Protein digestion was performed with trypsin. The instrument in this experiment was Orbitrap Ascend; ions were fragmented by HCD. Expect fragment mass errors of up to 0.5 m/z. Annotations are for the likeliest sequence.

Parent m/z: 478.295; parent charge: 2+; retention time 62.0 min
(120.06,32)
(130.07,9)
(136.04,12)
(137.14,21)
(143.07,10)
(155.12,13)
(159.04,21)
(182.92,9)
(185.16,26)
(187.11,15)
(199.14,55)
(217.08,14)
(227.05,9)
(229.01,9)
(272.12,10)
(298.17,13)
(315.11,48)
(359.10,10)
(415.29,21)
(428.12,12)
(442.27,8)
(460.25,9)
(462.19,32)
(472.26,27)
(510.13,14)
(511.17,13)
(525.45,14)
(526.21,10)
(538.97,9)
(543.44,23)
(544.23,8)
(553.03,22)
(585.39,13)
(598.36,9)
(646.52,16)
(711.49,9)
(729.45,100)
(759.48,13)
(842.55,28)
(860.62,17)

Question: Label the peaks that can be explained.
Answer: [(120.06, "imm F"), (137.14, "y(1)-H2O"), (155.12, "y(1)"), (159.04, "imm W"), (199.14, "a(2)"), (415.29, "y(3)"), (543.44, "y(4)"), (729.45, "y(5)"), (842.55, "y(6)")]

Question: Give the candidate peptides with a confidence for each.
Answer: IIWQFIK(+8.01)
P(correct): 0.99
Other contenders: n/a

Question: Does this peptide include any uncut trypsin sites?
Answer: The peptide contains none.

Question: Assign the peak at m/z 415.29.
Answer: That's y(3) at m/z 415.29, in other words the last 3 residues (FIK), charge 1+.